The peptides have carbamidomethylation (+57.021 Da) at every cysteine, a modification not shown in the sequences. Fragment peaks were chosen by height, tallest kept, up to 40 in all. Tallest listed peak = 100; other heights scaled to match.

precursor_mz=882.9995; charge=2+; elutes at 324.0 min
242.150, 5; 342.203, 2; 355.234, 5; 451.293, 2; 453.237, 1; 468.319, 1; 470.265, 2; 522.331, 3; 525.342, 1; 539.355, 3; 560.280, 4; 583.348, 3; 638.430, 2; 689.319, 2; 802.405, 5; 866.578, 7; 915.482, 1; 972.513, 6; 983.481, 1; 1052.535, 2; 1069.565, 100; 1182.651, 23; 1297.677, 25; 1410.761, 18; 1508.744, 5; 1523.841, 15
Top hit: IQLLDLPGIIEGAAEGR - very strong, 99%
Molecular formula: C78H133N21O25; Precursor error: +3.6 ppm; Matched intensity: 90%; Cleavages seen: 10 of 16; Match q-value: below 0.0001; Protein: GTP-binding protein, putative (BN1205_022290, B9PGB4); Residues: 135-151; Taxon: Toxoplasma gondii; Order not shown by the fragments: I1-Q2, G12-R17
Peak assignments:
m/z 560.280: y6
m/z 689.319: y7
m/z 802.405: y8
m/z 915.482: y9
m/z 972.513: y10
m/z 1069.565: y11
m/z 1182.651: y12
m/z 1297.677: y13
m/z 1410.761: y14
m/z 1523.841: y15
m/z 242.150: b2
m/z 355.234: b3
m/z 468.319: b4
m/z 583.348: b5
m/z 1052.535: y11-NH3
m/z 451.293: b4-NH3
m/z 342.203: internal LLD
m/z 470.265: internal QLLD

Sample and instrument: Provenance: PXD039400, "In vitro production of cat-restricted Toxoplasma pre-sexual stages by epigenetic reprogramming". The study covers Homo sapiens and Toxoplasma gondii RH. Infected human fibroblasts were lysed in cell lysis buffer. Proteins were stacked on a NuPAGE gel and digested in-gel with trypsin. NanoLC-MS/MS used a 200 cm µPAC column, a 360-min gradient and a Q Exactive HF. Sample conditions: strain: RH AP2XII-1 mAID / AP2XI-2 mAID; material: infected human foreskin fibroblast cells; genotype: AP2XII-1 and AP2XI-2 conditional double knockdown (auxin-inducible degron); treatment: indole-3-acetic acid (AP2 depletion); time: 48 h; medium: DMEM with 10% fetal bovine serum. Enzyme: trypsin. Measured on Q Exactive HF.